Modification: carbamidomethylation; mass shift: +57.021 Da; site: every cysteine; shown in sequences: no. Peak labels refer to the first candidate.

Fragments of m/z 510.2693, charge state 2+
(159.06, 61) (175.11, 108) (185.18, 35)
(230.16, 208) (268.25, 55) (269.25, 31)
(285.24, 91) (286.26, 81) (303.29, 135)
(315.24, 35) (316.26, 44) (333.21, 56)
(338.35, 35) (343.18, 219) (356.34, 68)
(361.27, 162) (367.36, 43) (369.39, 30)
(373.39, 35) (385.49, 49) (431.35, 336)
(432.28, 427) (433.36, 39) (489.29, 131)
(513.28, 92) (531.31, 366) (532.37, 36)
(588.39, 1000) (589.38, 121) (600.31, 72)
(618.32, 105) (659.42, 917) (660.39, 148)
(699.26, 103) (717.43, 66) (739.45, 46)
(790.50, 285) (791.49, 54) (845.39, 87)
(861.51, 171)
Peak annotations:
  175.11 y1
  303.29 y2
  489.29 y4
  588.39 y5
  659.42 y6
  790.50 y7
  861.51 y8
  431.35 y8 2+
  159.06 b2
  230.16 b3
  361.27 b4
  432.28 b5
  531.31 b6
  618.32 b7
  717.43 b8
  845.39 b9
  285.24 y2-H2O
  343.18 b4-H2O
  513.28 b6-H2O
  600.31 b7-H2O
  333.21 a4
  433.36 b5 M+1
  532.37 b6 M+1
  589.38 y5 M+1
  660.39 y6 M+1
  791.49 y7 M+1
Hits:
* SAAMAVSVQR (99%)
Modifications: none
Precursor mass error: +1.1 ppm
Intensity explained: 89%
Precursor neutral mass: 1018.524 Da

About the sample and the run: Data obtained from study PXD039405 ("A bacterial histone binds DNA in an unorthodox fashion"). Recorded for this sample: organism: Bdellovibrio bacteriovorus; material: cells; extract: sucrose gradient top fraction (soluble cytosolic proteins); method: LTQ Orbitrap Velos, CID, 120 min stepped gradient. For digestion, trypsin was used. Method used for fragmentation: CID. Expect fragment mass errors of up to 0.5 m/z.